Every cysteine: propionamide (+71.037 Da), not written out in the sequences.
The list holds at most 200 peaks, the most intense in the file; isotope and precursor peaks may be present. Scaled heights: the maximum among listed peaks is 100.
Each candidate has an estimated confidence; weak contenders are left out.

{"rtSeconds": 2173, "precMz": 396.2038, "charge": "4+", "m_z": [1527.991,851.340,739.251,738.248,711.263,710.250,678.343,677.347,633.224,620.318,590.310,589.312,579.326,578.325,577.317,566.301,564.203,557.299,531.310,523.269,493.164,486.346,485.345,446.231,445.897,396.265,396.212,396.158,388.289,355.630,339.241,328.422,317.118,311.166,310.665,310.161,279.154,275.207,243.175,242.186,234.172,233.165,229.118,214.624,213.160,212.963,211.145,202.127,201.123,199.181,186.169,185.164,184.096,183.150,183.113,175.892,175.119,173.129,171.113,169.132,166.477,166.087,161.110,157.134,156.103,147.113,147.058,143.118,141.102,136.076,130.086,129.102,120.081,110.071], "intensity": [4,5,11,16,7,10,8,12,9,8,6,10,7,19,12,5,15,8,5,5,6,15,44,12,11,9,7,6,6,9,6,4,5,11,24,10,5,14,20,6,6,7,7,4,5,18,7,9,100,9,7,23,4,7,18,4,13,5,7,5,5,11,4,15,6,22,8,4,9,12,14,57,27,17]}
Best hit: DLEEDHACIPIKK
Confidence: strong
Modified residues: only the fixed ones
Chemical formula: C68H112N18O23S
Monoisotopic mass: 1580.7868 Da
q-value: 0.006
Order taken from the database: D1-L2, E3-I9
Assignments: 147.113 is y1, 275.207 is y2, 388.289 is y3, 485.345 is y4, 243.175 is y4^2, 677.347 is y11^2, 229.118 is b2, 129.102 is y1-H2O, 130.086 is y1-NH3, 201.123 is a2, 339.241 is internal-PIK, 110.071 is imm H, 202.127 is a2 isotope, 486.346 is y4 isotope

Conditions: The sample originates from Bos taurus. Experimental condition: strain: German Holstein; material: kidney cortex and medulla; medium: total mixed ration, 15% crude protein. For digestion, trypsin was used. Instrument | Q Exactive HF.